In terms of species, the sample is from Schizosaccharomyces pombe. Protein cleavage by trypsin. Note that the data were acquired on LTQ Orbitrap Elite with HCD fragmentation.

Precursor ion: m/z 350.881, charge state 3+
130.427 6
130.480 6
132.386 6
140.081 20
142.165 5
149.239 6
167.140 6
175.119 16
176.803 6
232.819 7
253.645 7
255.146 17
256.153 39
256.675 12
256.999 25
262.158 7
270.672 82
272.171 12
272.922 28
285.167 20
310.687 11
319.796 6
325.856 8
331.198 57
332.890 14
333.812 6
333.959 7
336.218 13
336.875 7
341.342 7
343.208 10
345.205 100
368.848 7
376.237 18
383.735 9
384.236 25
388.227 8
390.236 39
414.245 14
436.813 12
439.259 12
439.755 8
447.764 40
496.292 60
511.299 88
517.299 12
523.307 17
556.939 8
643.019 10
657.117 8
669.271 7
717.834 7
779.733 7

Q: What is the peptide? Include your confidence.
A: RQVRPAAPR
Confidence: 0.99

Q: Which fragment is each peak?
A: y1 at 175.12, y2 at 272.17, y3 at 343.21, y4 at 414.25, y5 at 511.30, y5^2 at 256.15, y7^2 at 383.74, y8^2 at 447.76, b2 at 285.17, b3 at 384.24, b4^2 at 270.67, b7^2 at 390.24, y2-17 at 255.15, y8-17^2 at 439.26, b4-17 at 523.31, b4-17^2 at 262.16, b5-17^2 at 310.69, precursor-17^3 at 345.21

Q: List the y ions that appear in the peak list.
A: y1, y2, y3, y4, y5, y7 and y8.

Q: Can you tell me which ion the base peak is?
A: The signal at m/z 345.205 is annotated precursor-17^3: the whole peptide after loss of ammonia.

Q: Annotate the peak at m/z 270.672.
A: You are looking at b4^2 at m/z 270.672, which corresponds to the first 4 residues (RQVR), charge 2+.

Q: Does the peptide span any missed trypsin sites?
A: 1 left uncut: after R1.